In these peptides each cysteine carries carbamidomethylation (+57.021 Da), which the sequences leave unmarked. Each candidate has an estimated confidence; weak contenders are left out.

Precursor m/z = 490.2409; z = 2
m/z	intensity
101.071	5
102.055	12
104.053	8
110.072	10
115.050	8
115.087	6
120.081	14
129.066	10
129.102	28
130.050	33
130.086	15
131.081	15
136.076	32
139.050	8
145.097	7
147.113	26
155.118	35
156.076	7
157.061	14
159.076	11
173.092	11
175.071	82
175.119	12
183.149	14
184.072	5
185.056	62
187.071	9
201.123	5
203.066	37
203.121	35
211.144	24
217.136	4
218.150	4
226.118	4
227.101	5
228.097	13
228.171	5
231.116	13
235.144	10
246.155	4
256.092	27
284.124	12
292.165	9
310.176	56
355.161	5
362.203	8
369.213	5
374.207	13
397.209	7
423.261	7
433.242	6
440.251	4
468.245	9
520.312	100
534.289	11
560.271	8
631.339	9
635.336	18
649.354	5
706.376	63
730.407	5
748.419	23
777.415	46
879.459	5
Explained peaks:
| m/z | ion |
|---|---|
| 520.312 | y(4) |
| 175.071 | a(2) |
| 706.376 | y(6) |
| 185.056 | b(2)-H2O |
| 310.176 | y(2) |
| 777.415 | y(7) |
| 203.066 | b(2) |
| 136.076 | immonium Y |
| 129.102 | y(1)-H2O |
| 256.092 | b(3)-H2O |
| 147.113 | y(1) |
| 211.144 | internal-PL |
| 130.086 | y(1)-NH3 |
| 131.081 | internal-SA-CO |
| 183.149 | internal-PL-CO |
| 374.207 | internal-PLY |
| 102.055 | immonium E |
| 284.124 | internal-GEP |
| 159.076 | internal-SA |
| 129.066 | internal-AG |
| 292.165 | y(2)-H2O |
| 187.071 | internal-GE |
| 631.339 | y(5)-H2O |
| 397.209 | internal-GEPL |
| 423.261 | y(3) |
| 649.354 | y(5) |
| 101.071 | internal-AG-CO |
| 227.101 | internal-EP |
| 355.161 | internal-AGEP |
Peptide call: DSAGEPLYK (99%)
Molecular formula: C43H66N10O16; Error: +1.4 ppm; Explained intensity: 66%; Cleavages seen: 7 of 8; Precursor neutral mass: 978.467 Da; Order not fixed by the main ion series: D1-S2

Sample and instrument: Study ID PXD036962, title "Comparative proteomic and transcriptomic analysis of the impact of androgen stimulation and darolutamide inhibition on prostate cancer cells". This one is from Homo sapiens. Sample conditions: strain: VCaP; material: prostate cancer cell line. Protein cleavage by trypsin. Acquired on Q Exactive Plus with HCD.